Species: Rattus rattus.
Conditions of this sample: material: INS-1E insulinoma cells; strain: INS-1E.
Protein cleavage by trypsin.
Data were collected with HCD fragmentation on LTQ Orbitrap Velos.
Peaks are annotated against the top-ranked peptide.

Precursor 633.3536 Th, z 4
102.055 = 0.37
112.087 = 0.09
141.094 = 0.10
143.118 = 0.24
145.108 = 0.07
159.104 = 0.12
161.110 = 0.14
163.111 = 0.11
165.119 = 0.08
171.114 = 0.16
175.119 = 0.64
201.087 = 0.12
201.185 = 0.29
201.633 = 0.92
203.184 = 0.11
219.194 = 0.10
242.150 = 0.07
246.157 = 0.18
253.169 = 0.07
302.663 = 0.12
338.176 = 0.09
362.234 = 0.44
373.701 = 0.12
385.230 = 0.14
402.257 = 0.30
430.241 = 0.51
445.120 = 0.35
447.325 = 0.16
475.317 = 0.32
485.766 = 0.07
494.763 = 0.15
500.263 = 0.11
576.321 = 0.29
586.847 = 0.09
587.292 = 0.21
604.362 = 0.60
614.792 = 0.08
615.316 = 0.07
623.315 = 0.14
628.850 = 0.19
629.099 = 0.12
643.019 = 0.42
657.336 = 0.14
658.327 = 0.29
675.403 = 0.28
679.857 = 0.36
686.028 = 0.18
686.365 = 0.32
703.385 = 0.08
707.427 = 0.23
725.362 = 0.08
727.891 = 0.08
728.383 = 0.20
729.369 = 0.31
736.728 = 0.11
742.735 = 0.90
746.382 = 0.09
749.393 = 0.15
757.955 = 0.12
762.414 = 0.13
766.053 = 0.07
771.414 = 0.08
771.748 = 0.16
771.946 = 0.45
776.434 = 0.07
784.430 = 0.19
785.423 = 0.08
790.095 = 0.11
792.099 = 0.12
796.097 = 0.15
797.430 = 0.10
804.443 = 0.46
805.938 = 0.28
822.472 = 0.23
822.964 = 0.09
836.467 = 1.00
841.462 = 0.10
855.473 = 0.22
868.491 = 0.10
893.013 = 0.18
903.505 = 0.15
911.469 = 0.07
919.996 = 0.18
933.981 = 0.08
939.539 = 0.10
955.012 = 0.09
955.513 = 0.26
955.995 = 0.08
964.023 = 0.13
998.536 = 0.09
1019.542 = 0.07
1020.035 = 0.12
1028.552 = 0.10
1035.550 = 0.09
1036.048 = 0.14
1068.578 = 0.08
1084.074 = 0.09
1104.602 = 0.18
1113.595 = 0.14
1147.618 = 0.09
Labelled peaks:
m/z 102.055: Imm-E
m/z 112.087: Imm-R-17
m/z 175.119: y1
m/z 201.087: int. EA
m/z 201.633: y3^2
m/z 242.150: int. LQ
m/z 246.157: y2
m/z 302.663: y5^2
m/z 338.176: y6^2
m/z 362.234: b1
m/z 373.701: y7^2
m/z 385.230: y3-17
m/z 402.257: y3
m/z 430.241: y8^2
m/z 447.325: a2
m/z 475.317: b2
m/z 485.766: y9-18^2
m/z 494.763: y9^2
m/z 500.263: y4-17
m/z 576.321: y15^3
m/z 586.847: b8^2
m/z 587.292: y5-17
m/z 604.362: b3
m/z 614.792: y11-17^2
m/z 623.315: y11^2
m/z 628.850: parent-18^4
m/z 629.099: parent-17^4
m/z 643.019: y17^3
m/z 657.336: y6-18
m/z 658.327: y6-17
m/z 675.403: b4
m/z 679.857: y12^2
m/z 686.028: y18^3
m/z 686.365: y18^3 M+1
m/z 707.427: b10^2
m/z 728.383: y7-18
m/z 729.369: y7-17
m/z 746.382: y7
m/z 749.393: y13-17^2
m/z 762.414: b18^3
m/z 771.946: b11^2
m/z 804.443: b5
m/z 805.938: y14-17^2
m/z 836.467: b12^2
m/z 841.462: y8-18
m/z 855.473: y15-17^2
m/z 893.013: b13^2
m/z 903.505: b6
m/z 1019.542: y18-18^2
m/z 1020.035: y18-17^2
m/z 1028.552: y18^2
Possible peptides:
* (itraq8)-GLEAEVLRLQEELAASDRAR (confidence 99%)
Formula: C100[13C]7H184N33[15N]O36
Mass error: +1.4 ppm
Explained intensity: 65%
Backbone bonds with an ion: 17 of 19
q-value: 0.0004
Stretches of unproven order: L7-R8, S16-D17